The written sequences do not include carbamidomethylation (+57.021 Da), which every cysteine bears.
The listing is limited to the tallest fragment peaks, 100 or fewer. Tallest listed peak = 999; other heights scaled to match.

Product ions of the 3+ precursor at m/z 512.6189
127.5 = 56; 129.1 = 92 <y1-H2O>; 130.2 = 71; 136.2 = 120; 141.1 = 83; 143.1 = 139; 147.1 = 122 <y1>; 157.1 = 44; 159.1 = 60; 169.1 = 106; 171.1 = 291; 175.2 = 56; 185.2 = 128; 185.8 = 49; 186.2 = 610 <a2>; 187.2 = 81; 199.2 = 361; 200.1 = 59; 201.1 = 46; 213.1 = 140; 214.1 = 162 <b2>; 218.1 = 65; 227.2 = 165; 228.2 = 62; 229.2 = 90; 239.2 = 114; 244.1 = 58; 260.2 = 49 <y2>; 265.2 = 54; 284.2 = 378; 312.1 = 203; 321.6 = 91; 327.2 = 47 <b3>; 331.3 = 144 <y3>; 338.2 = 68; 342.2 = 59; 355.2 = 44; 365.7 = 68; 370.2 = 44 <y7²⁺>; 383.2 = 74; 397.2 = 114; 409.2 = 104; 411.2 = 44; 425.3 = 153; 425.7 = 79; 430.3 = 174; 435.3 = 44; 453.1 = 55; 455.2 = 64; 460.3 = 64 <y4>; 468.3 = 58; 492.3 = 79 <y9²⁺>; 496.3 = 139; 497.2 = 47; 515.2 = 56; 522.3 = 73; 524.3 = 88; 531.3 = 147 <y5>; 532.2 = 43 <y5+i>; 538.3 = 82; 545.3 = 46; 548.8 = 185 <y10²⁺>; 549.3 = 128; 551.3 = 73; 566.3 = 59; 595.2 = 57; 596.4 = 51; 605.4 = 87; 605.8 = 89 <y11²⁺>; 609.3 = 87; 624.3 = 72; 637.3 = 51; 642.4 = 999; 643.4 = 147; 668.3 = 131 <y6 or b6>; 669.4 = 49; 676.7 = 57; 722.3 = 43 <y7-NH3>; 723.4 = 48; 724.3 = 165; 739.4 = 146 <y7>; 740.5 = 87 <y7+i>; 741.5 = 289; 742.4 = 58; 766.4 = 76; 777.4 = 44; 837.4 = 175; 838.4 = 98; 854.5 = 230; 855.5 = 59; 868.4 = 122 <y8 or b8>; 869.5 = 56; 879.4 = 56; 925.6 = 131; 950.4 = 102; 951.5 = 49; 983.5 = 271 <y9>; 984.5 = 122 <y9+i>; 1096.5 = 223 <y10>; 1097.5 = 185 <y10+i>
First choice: NVILLDEAHAEALK [98%]
Mods: none
Elemental formula: C68H114N18O22
Intensity explained: 27%
Protein match: DNA topoisomerase 1 (topA, Q11AC4)
Protein positions: 246-259
Order taken from the database: N1-V2, D6-E7, A8-H9

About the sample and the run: The sample originates from Trichodesmium erythraeum IMS101. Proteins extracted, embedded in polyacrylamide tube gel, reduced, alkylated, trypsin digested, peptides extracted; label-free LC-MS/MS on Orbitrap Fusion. Sample conditions: strain: IMS101. The enzyme used for digestion was trypsin. The data come from Orbitrap Fusion. Fragment masses are of low resolution, good to about 0.5 m/z.